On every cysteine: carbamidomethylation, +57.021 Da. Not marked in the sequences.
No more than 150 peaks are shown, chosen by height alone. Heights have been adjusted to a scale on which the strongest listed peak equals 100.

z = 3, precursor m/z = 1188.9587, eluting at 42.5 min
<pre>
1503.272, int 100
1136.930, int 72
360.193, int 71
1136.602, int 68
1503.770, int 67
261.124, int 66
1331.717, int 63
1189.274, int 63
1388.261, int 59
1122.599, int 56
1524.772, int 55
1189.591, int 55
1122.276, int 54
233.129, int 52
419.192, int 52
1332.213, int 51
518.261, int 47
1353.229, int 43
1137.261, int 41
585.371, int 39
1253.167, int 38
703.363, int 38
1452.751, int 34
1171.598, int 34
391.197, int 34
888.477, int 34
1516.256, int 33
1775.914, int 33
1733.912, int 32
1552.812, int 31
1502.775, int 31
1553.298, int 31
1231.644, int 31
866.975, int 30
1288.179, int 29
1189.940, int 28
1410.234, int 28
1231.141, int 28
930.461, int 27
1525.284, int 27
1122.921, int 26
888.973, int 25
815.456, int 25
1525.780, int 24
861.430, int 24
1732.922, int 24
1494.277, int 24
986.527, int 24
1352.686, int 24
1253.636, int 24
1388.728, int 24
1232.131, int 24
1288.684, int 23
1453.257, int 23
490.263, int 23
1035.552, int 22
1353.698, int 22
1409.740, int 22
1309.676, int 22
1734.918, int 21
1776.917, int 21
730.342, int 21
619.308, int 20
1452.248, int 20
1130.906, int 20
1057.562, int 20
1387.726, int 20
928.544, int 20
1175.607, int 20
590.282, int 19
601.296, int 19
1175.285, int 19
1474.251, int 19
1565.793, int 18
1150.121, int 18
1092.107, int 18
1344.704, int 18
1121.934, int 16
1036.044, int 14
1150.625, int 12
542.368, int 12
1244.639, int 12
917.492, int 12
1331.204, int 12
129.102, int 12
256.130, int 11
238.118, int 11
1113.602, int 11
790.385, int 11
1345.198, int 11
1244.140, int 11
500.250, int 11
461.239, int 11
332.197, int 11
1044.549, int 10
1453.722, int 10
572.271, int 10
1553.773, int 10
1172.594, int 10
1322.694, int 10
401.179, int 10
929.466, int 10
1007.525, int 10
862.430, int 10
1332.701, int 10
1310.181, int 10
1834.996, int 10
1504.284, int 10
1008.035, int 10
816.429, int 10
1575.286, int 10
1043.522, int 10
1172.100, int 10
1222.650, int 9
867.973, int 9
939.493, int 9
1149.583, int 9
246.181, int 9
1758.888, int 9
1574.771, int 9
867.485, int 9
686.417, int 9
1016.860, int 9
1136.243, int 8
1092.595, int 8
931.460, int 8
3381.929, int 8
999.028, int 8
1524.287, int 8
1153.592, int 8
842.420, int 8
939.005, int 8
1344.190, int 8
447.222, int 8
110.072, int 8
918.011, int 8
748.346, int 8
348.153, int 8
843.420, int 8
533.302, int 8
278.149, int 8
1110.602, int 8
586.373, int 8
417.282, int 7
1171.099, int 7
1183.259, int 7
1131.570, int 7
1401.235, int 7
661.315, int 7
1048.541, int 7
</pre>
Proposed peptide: ASPYVTELSLYDIVHTPGVAADLSHIETPAK(+43.01)VK (more likely than not)
Measured neutral mass: 3563.854 Da
Peak assignments:
110.072  Imm-H
129.102  y1-18
238.118  b3-18
246.181  y2
256.130  b3
348.153  int SPY
360.193  int PYV
391.197  a4
401.179  b4-18
417.282  y3
419.192  b4
447.222  int SPYV
461.239  int PYVT
490.263  a5
500.250  b5-18
518.261  b5
533.302  y9^2
585.371  y5
586.373  y5 iso1
590.282  int PYVTE
601.296  b6-18
619.308  b6
686.417  y6
703.363  int PYVTEL
730.342  b7-18
748.346  b7
815.456  y7
861.430  b8
862.430  b8 iso1
888.477  y17^2
888.973  y17^2 iso1
928.544  y8
930.461  b9-18
931.460  b9-18 iso1
939.005  y18^2
999.028  y19-17^2
1007.525  y19^2
1008.035  y19^2 iso1
1043.522  b10-18
1048.541  b20-18^2
1057.562  b20^2
1113.602  y21^2
1183.259  precursor-17^3
1244.140  y23-17^2
1244.639  y23-17^2 iso1
1344.190  y25-17^2
1524.287  y28^2
1565.793  b30-18^2
1574.771  b30^2
1575.286  b30^2 iso1

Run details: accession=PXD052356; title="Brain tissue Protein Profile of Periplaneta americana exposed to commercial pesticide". Species of origin: Periplaneta americana. Experimental condition: material: brain tissue; treatment: commercial pesticide (Laxman Rekha). Digest: trypsin. Run on Q Exactive, fragmented with HCD.